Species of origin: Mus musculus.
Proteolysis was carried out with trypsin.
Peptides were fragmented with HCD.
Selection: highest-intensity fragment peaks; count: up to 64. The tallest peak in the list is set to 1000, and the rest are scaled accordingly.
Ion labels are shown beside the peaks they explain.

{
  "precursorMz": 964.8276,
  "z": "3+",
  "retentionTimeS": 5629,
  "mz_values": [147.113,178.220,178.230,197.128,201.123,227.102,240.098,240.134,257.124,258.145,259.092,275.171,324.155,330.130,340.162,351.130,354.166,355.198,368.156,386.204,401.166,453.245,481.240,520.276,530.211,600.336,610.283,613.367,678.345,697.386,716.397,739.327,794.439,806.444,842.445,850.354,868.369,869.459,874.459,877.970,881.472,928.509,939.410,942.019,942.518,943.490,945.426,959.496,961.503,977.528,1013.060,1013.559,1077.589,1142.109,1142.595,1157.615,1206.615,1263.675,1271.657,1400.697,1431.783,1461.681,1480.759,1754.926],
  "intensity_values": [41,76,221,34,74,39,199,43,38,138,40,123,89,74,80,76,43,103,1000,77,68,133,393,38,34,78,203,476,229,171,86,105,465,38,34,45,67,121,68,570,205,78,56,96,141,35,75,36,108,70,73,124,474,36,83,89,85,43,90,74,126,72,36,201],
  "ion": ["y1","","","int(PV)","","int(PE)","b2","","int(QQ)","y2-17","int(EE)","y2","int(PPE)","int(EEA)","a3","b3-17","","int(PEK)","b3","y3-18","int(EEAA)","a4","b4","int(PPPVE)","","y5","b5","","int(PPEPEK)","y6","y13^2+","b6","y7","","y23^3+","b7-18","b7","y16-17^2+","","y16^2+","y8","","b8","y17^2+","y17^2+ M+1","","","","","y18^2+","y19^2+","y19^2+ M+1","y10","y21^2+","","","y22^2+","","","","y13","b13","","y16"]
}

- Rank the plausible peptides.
  (-17.03)-QQQLEEEAAKPPEPEKPVSPPPVEQK, probability 99%